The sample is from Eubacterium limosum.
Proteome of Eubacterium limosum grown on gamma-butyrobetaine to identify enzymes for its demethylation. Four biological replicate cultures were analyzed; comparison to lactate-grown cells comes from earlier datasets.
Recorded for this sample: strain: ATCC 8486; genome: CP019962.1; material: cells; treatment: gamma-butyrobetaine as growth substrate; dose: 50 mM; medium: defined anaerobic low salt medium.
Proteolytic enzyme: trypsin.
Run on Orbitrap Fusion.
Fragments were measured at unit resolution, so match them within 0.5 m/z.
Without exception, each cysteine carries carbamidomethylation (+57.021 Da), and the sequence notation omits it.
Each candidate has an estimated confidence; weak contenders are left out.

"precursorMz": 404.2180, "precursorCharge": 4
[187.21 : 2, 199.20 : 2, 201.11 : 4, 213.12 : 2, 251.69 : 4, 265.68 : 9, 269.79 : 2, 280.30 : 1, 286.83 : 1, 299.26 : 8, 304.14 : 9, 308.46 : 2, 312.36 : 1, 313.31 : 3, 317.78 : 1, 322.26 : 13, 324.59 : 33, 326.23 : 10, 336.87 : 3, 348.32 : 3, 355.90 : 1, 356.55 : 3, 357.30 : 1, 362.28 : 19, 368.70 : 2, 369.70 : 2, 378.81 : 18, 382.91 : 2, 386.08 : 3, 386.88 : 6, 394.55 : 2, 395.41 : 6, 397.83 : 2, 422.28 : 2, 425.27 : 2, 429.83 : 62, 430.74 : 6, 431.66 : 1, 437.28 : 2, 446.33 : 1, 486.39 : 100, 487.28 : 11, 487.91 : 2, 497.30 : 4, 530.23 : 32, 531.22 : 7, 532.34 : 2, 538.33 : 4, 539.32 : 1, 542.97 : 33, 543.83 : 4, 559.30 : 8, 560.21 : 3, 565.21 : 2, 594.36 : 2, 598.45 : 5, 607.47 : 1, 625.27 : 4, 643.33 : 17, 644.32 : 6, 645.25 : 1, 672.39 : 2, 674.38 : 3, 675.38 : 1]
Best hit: RFPEIISLCDVHK (secure)
PTMs: only the fixed ones
Molecular formula: C72H116N20O20S
Theoretical neutral mass: 1612.8395 Da
Share of listed intensity explained: 70%
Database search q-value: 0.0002
Observed mass: 1612.843 Da
Order not shown by the fragments: R1-F2, P3-E4, S7-K13
Explained peaks: 429.83 (y7²⁺), 486.39 (y8²⁺), 324.59 (y8³⁺), 542.97 (y9²⁺), 362.28 (y9³⁺), 304.14 (b2), 530.23 (b4), 265.68 (b4²⁺), 643.33 (b5), 322.26 (b5²⁺), 378.81 (b6²⁺), 625.27 (b5-H2O), 531.22 (b4 isotope), 644.32 (b5 isotope)